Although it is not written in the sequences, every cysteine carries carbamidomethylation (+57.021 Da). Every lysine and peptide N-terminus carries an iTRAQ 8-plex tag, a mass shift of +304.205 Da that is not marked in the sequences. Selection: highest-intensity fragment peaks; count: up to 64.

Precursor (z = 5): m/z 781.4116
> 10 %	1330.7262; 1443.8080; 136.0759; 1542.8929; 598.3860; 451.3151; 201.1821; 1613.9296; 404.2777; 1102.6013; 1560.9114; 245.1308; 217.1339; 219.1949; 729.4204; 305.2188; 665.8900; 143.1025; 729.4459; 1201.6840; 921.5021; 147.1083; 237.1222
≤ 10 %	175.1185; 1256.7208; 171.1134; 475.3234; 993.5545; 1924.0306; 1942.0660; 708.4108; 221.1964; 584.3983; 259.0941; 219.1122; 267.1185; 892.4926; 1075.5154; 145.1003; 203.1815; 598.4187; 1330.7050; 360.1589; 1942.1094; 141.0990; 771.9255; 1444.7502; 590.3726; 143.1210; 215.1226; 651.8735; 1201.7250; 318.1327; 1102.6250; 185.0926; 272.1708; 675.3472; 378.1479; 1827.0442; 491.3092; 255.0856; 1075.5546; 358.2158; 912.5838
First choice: VALQRDDVELVAVNDPFITTDYMTYMFK
ID confidence: 99%
Formula: C163[13C]14H276N40[15N]2O52S2; Monoisotopic mass: 3902.0096 Da; Error: +3.1 ppm; Intensity explained: 59%; Cleavages seen: 15 of 27; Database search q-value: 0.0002; Stretches of unproven order: L3-D7, V13-N14, P16-M23
Fragment assignments: [(136.0759, "immonium Y"), (171.1134, "VA internal"), (217.1339, "PF-CO internal"), (245.1308, "PF internal"), (318.1327, "TTD internal"), (358.2158, "PFI internal"), (360.1589, "DPF internal"), (404.2777, "b1+"), (451.3151, "y1+"), (475.3234, "b2+"), (598.3860, "y2+"), (729.4204, "y3+"), (892.4926, "y4+"), (993.5545, "y5+"), (1102.6250, "b7+"), (1201.6840, "b8+"), (1330.7262, "b9+"), (1443.8080, "b10+"), (1542.8929, "b11+"), (1613.9296, "b12+"), (1827.0442, "b14+"), (1924.0306, "b15-H2O+"), (1942.0660, "b15+")]

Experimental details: Organism: Arachis hypogaea. Sample conditions: run type: fraction series; material: shell; extract: high-pH reversed-phase peptide fraction; itraq channels: mixed treatment conditions. Protease: trypsin. Recorded on TripleTOF 5600.